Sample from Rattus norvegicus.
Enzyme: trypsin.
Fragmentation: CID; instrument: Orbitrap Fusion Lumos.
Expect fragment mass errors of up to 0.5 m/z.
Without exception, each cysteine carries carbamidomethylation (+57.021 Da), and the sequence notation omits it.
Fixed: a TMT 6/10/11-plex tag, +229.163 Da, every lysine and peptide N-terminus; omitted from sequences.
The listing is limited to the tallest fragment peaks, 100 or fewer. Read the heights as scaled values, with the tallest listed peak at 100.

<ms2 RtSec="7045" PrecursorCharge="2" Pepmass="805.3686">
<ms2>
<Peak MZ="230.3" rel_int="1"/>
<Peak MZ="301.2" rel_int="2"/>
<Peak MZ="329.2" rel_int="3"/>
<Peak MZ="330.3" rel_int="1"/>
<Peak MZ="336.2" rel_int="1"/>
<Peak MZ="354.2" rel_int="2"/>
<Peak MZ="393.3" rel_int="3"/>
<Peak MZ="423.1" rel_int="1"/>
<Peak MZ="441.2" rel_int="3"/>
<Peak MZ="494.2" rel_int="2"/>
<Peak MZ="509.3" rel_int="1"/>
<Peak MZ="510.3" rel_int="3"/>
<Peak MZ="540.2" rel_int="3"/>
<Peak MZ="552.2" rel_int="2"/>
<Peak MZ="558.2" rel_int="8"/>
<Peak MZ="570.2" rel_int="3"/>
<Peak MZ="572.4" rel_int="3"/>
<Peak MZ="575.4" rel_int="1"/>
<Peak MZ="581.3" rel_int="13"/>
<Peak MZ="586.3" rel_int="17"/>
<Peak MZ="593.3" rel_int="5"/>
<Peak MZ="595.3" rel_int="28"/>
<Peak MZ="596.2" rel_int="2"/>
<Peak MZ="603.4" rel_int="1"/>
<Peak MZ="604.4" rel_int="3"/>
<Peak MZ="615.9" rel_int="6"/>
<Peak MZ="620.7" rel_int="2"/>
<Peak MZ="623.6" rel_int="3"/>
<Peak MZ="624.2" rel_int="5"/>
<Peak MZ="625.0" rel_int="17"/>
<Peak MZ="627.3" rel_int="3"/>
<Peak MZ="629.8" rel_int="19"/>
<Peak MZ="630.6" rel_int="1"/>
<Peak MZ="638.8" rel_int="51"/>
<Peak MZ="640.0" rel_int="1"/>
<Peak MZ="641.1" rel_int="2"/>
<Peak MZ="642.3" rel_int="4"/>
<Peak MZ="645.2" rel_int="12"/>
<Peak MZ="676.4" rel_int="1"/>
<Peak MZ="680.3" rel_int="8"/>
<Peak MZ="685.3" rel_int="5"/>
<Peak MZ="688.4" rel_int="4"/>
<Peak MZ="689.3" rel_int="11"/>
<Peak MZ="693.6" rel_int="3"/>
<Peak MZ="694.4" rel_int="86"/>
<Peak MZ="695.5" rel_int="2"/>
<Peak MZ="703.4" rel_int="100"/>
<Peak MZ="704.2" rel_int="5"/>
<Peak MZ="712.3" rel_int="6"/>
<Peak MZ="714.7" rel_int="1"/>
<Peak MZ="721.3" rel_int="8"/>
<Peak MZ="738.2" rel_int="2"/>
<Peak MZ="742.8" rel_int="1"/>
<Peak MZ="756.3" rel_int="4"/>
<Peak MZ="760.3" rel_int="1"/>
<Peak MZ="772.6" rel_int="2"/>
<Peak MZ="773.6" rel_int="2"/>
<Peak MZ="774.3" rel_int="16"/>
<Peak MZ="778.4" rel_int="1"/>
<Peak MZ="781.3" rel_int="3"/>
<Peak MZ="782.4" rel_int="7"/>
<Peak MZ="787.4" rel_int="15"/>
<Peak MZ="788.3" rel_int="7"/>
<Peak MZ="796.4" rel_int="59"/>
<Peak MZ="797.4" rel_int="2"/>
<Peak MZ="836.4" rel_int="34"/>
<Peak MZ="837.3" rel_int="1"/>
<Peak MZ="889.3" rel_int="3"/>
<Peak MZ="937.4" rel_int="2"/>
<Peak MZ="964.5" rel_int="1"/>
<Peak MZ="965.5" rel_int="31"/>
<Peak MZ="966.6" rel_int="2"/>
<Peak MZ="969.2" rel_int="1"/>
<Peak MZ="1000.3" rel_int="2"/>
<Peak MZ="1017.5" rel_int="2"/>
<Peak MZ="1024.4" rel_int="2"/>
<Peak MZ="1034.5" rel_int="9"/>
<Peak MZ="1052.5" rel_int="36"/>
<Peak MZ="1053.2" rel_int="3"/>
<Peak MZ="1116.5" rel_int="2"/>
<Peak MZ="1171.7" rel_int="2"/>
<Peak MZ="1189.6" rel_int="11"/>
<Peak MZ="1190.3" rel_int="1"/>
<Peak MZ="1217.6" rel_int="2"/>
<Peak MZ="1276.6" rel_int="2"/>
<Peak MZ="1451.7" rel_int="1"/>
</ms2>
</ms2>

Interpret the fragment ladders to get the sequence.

The precursor at m/z 805.3686 with charge 2+ has a neutral mass of 1608.723 Da.

From the C-terminus, the y series, with water plus one proton (19.018) as its origin:
y? 558.2: +539.2 = unidentified residues
y? 645.2: +87.0 = S
y? 774.3: +129.1 = E
y? 889.3: +115.0 = D
y? 1217.6: +328.3 = unidentified residues
Delta (MH+ - last y): 392.1 = Y with the terminal +229.16

From a start of one proton (1.007), the b ions read from the N-terminal end:
b1 393.3: +392.3 = Y with the terminal +229.16
b2 494.2: +100.9 = T
b3 593.3: +99.1 = V
b4 721.3: +128.0 = Q
b5 836.4: +115.1 = D
b6 965.5: +129.1 = E
b7 1052.5: +87.0 = S
b8 1189.6: +137.1 = H
b9 1276.6: +87.0 = S
Remainder from the last b ion to MH+ minus water: 315.1 = possibly E + W (order not shown)

Partial sequence: YTVQDESHS[315.1 Da].

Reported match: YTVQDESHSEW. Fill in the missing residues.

315.1: EW, 315.122 by calculation
Total: 1608.726 Da calculated, 1608.723 Da from the precursor.

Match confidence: almost certain, 99%
Fragment annotation: 558.2 [y(4)+]; 645.2 [y(5)+]; 774.3 [y(6)+]; 889.3 [y(7)+]; 1217.6 [y(10)+]; 393.3 [b(1)+]; 494.2 [b(2)+]; 593.3 [b(3)+]; 721.3 [b(4)+]; 836.4 [b(5)+]; 965.5 [b(6)+]; 1052.5 [b(7)+]; 1189.6 [b(8)+]; 595.3 [b(8)++]; 1276.6 [b(9)+]; 638.8 [b(9)++]; 540.2 [y(4)-H2O+]; 627.3 [y(5)-H2O+]; 756.3 [y(6)-H2O+]; 1000.3 [y(8)-NH3+]; 1034.5 [b(7)-H2O+]; 586.3 [b(8)-H2O++]; 629.8 [b(9)-H2O++]; 694.4 [b(10)-H2O++]; 703.4 [b(4)-H2O+ or b(10)++]; 796.4 [precursor-H2O++]; 837.3 [b(5)+ 13C]; 966.6 [b(6)+ 13C]